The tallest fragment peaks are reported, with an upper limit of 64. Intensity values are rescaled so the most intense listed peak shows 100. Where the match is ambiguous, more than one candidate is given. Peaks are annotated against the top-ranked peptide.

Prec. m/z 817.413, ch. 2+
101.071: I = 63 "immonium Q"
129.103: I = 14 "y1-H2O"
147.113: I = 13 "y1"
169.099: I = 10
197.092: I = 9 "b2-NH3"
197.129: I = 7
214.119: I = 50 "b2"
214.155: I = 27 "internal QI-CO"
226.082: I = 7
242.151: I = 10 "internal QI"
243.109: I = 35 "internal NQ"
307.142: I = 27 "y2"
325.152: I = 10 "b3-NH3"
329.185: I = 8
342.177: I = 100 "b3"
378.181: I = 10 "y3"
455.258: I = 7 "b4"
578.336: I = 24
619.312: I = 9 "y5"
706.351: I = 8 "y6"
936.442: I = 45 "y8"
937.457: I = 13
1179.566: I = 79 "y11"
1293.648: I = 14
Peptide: VNQIGSVTESLQAC[Carbamidomethyl]K (favoured) / VNQIGSVTESIQAC[Carbamidomethyl]K (outside chance)
The sequence fits with Ile and with Leu.
Observed mass: 1632.811 Da

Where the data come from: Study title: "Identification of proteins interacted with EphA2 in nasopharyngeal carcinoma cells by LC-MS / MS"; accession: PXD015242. Source species: Homo sapiens. Sample details: strain: 5-8F nasopharyngeal carcinoma cell line; material: cell lysate; health: nasopharyngeal carcinoma; extract: anti-EphA2 co-immunoprecipitate, SDS-PAGE in-gel tryptic digest. The enzyme used for digestion was trypsin. Note that the data were acquired on Q Exactive with HCD fragmentation.